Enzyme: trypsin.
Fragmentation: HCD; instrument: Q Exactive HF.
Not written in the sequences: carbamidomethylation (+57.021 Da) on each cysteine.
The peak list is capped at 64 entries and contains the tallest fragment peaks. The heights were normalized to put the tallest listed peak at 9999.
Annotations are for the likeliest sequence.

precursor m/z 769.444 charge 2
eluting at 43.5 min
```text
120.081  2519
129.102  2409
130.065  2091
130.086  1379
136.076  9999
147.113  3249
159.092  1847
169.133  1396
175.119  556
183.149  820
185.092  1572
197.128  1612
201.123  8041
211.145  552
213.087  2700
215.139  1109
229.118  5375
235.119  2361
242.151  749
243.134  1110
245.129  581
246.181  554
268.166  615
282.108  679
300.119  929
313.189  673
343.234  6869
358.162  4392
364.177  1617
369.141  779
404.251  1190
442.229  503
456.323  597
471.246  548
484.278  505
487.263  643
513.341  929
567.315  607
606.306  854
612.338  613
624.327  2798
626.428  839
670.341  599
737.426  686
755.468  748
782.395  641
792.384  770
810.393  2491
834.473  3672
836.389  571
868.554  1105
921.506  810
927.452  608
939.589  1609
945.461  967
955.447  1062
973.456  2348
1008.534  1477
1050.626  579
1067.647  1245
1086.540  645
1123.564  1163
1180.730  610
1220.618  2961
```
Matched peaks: {"y1": 147.11, "y2": 246.18, "y3": 343.23, "y4": 456.32, "y5": 513.34, "y6": 626.43, "y7": 755.47, "y8": 868.55, "y9": 939.59, "y10": 1067.65, "y11": 1180.73, "b2": 229.12, "b3": 358.16, "b4": 471.25, "b6": 670.34, "y1-H2O": 129.10, "y1-NH3": 130.09, "y10-NH3": 1050.63, "b9-NH3": 1008.53, "a2": 201.12, "int(GIP)": 268.17, "int(IQA)": 313.19, "int(EIQA)": 442.23, "int(LEIQ)": 484.28}
Suggested sequence: DLEIQALELGIPVK
Assignment confidence: 0.99
Theoretical neutral mass: 1536.8763 Da
Explained intensity: 42%
Bonds covered: 12 of 13
Precursor neutral mass: 1536.873 Da
Order not shown by the fragments: D1-L2
Further peaks fit a co-eluting peptide: HPFLEWYIPDSSPLGYSGLK (3+, m/z 769.39): b2 235.12, y4 404.25, y5 567.32, b6 810.39, y8 834.47, y9 921.51, b7 973.46, b8 1086.54, y11 1123.56, y12 1220.62